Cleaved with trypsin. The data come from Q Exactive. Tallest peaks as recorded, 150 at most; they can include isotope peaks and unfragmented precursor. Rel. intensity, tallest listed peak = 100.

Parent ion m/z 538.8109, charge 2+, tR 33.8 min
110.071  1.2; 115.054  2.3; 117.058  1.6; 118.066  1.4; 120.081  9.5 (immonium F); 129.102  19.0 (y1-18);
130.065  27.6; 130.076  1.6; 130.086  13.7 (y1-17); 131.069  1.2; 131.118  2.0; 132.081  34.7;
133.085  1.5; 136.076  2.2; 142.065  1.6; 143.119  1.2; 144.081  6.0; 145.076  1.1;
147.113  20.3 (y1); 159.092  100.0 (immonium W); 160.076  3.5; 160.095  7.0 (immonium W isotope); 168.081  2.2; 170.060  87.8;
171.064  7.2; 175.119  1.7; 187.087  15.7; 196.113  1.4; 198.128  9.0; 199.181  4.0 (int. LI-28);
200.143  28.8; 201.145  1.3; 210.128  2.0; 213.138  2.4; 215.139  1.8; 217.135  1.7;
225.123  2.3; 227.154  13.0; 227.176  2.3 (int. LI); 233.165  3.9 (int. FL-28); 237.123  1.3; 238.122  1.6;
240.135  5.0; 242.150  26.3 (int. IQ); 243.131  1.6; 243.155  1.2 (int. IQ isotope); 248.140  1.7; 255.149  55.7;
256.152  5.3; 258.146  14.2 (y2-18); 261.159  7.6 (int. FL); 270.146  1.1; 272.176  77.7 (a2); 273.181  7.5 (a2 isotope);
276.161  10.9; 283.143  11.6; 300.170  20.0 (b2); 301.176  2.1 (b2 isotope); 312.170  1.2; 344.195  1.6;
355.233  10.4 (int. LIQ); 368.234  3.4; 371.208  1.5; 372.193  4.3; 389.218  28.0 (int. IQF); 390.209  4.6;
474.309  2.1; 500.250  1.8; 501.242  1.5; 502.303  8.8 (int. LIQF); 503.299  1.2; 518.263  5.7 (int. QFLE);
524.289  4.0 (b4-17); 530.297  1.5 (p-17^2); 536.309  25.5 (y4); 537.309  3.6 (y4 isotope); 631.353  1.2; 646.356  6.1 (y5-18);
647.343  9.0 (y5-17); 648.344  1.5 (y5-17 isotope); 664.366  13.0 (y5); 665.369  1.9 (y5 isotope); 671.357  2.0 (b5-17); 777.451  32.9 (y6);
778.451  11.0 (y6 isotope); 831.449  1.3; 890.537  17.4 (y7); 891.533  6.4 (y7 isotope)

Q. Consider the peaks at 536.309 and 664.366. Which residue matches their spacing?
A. With a residue mass of 128.059, glutamine (Q) matches the gap of 128.057.

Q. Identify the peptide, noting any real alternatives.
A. WLIQFLEK
Estimated confidence: 99%

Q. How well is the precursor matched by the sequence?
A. With a calculated m/z of 538.8106, the error comes to +0.6 ppm.